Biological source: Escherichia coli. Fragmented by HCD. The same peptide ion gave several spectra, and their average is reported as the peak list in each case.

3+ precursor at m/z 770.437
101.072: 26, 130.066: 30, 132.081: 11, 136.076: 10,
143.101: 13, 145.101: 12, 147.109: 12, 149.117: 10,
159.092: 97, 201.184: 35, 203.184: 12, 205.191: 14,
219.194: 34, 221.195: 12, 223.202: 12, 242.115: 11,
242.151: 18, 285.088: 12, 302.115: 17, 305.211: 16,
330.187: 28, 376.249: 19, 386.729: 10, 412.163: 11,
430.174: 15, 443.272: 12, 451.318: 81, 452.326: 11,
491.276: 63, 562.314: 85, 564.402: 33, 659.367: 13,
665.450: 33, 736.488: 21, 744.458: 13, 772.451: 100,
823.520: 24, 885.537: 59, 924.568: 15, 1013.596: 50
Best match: [iTRAQ8plex]-ADAPLIQWDATSATLK[iTRAQ8plex]
Estimated confidence: 0.99
PTMs: an iTRAQ 8-plex tag on the N-terminus and an iTRAQ 8-plex tag on K16 | Chemical formula: C90[13C]14H169N25[15N]2O31 | Explained intensity: 73% | Source protein: Cytidine deaminase (cdd, P0ABF6) | Species: Escherichia coli | Order not shown by the fragments: W8-A10
Identified fragments: 101.072 immonium Q, 159.092 immonium W, 242.151 internal-IQ, 302.115 internal-WD, 305.211 tag ion, 376.249 b1, 430.174 internal-QWD, 451.318 y1, 452.326 y1 M+1, 491.276 b2, 562.314 b3, 564.402 y2, 659.367 b4, 665.450 y3, 736.488 y4, 744.458 a5, 772.451 b5, 823.520 y5, 885.537 b6, 924.568 y6, 1013.596 b7